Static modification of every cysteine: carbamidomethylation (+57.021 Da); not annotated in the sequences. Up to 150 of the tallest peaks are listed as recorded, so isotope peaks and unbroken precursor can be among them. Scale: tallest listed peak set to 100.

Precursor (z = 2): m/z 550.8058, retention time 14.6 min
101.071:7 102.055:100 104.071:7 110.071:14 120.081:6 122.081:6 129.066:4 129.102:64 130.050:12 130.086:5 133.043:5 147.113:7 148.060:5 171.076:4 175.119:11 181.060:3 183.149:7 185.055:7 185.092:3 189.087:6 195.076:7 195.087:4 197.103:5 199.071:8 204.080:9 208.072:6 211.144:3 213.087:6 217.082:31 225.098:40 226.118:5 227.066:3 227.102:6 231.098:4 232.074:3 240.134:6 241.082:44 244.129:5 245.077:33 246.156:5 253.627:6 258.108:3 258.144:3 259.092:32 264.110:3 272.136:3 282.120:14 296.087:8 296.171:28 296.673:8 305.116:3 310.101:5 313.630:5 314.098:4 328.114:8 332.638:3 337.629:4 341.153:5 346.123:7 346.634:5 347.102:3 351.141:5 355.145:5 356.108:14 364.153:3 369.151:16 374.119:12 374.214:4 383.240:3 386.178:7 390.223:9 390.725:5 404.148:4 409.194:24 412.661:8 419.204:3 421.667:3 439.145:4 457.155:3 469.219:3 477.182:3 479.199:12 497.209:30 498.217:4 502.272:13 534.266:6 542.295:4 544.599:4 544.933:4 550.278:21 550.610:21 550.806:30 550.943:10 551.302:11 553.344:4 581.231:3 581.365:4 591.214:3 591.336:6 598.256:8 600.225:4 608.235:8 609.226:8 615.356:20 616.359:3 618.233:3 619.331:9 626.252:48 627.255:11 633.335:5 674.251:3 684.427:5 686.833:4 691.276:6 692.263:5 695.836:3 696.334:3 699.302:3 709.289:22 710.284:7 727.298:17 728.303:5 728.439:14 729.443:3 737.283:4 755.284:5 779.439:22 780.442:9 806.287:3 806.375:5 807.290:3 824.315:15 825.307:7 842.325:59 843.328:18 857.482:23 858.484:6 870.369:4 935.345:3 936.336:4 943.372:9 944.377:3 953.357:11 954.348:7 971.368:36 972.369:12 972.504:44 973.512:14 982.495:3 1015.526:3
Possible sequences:
1. KDELLQQAR (0.90)
Elemental formula: C46H81N15O16
Calculated mass: 1099.5986 Da
Mass error: -1.4 ppm
Matched intensity: 20%
Bonds covered: 8 of 8
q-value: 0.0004
Protein: E3 ubiquitin-protein ligase AMFR (AMFR, Q9UKV5)
Species: Homo sapiens
Measured neutral mass: 1099.597 Da
Residues the ladder does not order: none
Annotation:
ion	m/z
imm Q	101.071
imm E	102.055
y1+	175.119
b2-H2O+	226.118
b2-NH3+	227.102
b2+	244.129
y2+	246.156
y3+	374.214
y4+	502.272
precursor-NH3++	542.295
precursor++	550.806
y5+	615.356
y5+ isotope	616.359
y6+	728.439
y6+ isotope	729.443
y7+	857.482
y7+ isotope	858.484
y8+	972.504
y8+ isotope	973.512

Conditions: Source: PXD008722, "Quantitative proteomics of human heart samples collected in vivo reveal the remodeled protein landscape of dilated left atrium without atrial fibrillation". This sample is of Homo sapiens origin. The sample: material: right atrium biopsy; clinical group: mitral valve regurgitation; fraction: 4. For digestion, trypsin was used. MS instrument: Q Exactive | fragmentation: HCD.